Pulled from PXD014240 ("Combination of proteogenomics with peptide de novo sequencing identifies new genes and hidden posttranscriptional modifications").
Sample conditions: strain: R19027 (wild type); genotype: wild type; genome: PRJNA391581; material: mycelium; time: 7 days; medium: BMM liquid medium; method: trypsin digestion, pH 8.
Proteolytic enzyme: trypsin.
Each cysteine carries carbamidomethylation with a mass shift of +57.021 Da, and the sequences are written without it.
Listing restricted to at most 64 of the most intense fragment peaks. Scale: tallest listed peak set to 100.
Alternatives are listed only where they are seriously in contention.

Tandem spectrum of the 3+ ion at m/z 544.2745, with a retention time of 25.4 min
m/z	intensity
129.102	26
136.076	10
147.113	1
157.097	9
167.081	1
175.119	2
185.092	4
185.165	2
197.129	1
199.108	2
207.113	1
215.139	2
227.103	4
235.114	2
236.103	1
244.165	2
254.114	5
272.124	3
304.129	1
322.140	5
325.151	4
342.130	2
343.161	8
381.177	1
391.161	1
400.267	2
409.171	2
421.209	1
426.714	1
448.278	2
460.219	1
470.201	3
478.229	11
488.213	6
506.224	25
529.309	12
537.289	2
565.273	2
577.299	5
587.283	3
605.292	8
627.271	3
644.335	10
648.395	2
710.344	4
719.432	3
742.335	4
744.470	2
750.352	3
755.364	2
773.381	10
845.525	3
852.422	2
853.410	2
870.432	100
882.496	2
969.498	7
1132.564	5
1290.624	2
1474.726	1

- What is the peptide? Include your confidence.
  GVPSSAYVPEDERPK (0.99)

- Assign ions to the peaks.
  147.113,y(1)
244.165,y(2)
400.267,y(3)
529.309,y(4)
644.335,y(5)
773.381,y(6)
870.432,y(7)
969.498,y(8)
1132.564,y(9)
1290.624,y(11)
1474.726,y(13)
157.097,b(2)
755.364,y(6)-H2O
852.422,y(7)-H2O
853.410,y(7)-NH3
426.714,y(7)-H2O++
129.102,a(2)
167.081,internal PS-H2O
185.092,internal PS
197.129,internal VP
199.108,internal PE-CO
227.103,internal PE
254.114,internal PSS-H2O
272.124,internal PSS
304.129,internal SAY-H2O
322.140,internal SAY
342.130,internal PED
343.161,internal PSSA
409.171,internal SSAY
421.209,internal SAYV
506.224,internal PSSAY
605.292,internal PSSAYV
627.271,internal PEDER
136.076,imm(Y)
Probable co-eluting peptide: HPTTGAGQYATVSLTK, 3+, precursor 544.62. Ions: y(4) 448.278, b(6) 565.273, y(6) 648.395, y(7) 719.432, b(8) 750.352, y(8) 882.496